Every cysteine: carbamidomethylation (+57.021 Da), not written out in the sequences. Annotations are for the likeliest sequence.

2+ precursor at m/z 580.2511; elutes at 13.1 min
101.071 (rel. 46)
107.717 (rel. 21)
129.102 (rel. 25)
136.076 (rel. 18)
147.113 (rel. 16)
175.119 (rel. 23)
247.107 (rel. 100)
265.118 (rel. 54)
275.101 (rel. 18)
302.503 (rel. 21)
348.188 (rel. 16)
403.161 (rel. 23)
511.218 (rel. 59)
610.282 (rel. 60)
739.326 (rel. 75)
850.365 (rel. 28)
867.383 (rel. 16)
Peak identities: 147.113 -> y1+ +K, 348.188 -> y3+ +NS, 511.218 -> y4+ +M[+31.9898], 610.282 -> y5+ +V, 739.326 -> y6+ +E, 867.383 -> y7+ +Q, 129.102 -> y1-H2O+, 247.107 -> y4-H2O++, 850.365 -> y7-NH3+, 275.101 -> b2-H2O+, 403.161 -> b3-H2O+, 265.118 -> a2+, 101.071 -> immonium Q, 136.076 -> immonium Y
Candidate: EYQEVM[+31.9898]NSK
Certainty: 90%
Other candidates: none found
Error: +1.2 ppm
Matched intensity: 89%
Cleavages seen: 6 of 8
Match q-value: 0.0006
Measured neutral mass: 1158.488 Da
Order not shown by the fragments: E1-Y2, N7-S8

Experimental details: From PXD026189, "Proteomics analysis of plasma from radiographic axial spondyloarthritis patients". The biological source of the sample is Homo sapiens. Peptides were produced with trypsin as the protease. The experiment used Q Exactive HF as its mass spectrometer.